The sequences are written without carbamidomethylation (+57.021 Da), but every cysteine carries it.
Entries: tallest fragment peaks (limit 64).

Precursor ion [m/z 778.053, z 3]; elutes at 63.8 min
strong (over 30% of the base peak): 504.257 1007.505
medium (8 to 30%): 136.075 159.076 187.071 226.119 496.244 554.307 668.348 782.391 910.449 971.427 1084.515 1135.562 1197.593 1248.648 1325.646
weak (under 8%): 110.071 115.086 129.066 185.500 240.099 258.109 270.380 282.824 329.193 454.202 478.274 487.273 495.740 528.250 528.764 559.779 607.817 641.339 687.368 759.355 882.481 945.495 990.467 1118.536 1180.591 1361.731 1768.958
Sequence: GEEQYVQHLLQPQNNPQGPR [very high]
Matched intensity: 79% | Cleavages seen: 10 of 19 | Protein: RNA recognition motif-containing protein (TGME49_321500, S8FBK6) | Species: Toxoplasma gondii | Precursor neutral mass: 2331.137 Da | Order not fixed by the main ion series: G1-E2, E3-H8, P16-Q17, G18-R20
Marked peaks:
1007.51 → y9
504.26 → y9^2
782.39 → y7
554.31 → y5
1135.56 → y10
1084.52 → b9
1197.59 → b10
668.35 → y6
1325.65 → b11
136.08 → imm(Y)
910.45 → y8
226.12 → int QP
187.07 → b2
971.43 → b8
159.08 → a2
1248.65 → y11
1118.54 → y10-NH3
990.47 → y9-NH3
240.10 → int EQ-H2O
329.19 → y3
1361.73 → y12
454.20 → int PQNN
495.74 → y9-NH3^2
258.11 → int EQ
110.07 → imm(H)

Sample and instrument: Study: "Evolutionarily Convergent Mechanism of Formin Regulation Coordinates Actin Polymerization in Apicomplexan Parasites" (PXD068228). Derived from Toxoplasma gondii ME49. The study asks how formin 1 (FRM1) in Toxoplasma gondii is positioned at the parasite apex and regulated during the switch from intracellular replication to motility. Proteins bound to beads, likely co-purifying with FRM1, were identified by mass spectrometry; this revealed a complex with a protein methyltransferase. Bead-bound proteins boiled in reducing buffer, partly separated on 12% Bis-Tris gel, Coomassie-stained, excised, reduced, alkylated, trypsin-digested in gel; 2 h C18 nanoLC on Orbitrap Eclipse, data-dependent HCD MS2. Sample details: strain: ME49; extract: in-gel tryptic digest. Enzyme: trypsin. The data come from Orbitrap Eclipse.